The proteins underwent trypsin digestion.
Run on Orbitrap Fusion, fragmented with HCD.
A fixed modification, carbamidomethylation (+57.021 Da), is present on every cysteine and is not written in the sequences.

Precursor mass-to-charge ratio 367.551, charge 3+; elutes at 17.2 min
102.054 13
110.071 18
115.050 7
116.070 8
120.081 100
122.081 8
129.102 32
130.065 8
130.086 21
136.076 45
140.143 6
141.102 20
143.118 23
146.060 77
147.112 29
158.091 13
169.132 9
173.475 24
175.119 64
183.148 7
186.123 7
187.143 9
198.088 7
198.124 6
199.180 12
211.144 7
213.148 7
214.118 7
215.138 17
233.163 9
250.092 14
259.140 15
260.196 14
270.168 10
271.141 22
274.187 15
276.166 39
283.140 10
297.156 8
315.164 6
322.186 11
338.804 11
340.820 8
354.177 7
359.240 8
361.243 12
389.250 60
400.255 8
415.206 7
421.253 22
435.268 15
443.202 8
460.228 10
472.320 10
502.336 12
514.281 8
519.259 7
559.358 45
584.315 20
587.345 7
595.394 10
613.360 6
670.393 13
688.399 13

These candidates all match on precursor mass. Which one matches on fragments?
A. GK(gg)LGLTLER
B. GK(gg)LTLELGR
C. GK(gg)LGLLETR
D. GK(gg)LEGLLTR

D fits best.

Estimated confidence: firm, 99%
Ion assignments:
y_1: 175.119
y_3: 389.250
y_5: 559.358
y_2: 276.166
y_2-NH3: 259.140
y_1-NH3: 158.091
imm. E: 102.054
y_6: 688.399
y_6-H2O: 670.393
y_4: 502.336
b_2-NH3: 283.140
y_3-H2O(2+): 186.123
b_3-H2O(2+): 198.124